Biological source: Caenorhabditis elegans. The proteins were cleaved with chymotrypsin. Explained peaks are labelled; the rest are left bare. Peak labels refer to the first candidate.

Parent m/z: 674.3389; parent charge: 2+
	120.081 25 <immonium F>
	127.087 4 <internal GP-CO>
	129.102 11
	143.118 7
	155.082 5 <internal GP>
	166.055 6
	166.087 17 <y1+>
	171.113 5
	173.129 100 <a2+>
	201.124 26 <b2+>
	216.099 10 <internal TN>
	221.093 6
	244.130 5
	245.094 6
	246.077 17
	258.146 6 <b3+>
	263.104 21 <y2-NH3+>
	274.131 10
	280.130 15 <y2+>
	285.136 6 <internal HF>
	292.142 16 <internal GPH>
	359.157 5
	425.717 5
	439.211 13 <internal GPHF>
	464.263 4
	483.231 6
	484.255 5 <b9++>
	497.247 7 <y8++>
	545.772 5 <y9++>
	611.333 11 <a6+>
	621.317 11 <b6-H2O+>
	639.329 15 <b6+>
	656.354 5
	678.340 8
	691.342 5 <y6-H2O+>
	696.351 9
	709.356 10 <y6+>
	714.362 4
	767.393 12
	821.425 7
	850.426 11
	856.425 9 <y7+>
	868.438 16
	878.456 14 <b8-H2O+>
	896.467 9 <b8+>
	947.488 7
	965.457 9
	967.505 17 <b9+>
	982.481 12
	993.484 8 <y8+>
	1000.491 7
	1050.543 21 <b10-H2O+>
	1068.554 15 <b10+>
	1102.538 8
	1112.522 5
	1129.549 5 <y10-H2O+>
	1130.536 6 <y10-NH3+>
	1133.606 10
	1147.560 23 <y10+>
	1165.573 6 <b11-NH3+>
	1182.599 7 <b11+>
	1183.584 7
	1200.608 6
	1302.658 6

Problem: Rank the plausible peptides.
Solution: TVGPHFKEATNF
Match confidence: 99%
Alternatives: n/a

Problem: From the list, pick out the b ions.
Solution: b2, b3, b6, b8, b9, b10 and b11.

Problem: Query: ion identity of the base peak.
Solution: For m/z 173.129, the assignment is a2+: the first 2 residues (TV), charge 1+, minus CO.

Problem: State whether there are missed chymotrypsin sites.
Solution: Yes, 1: after F6.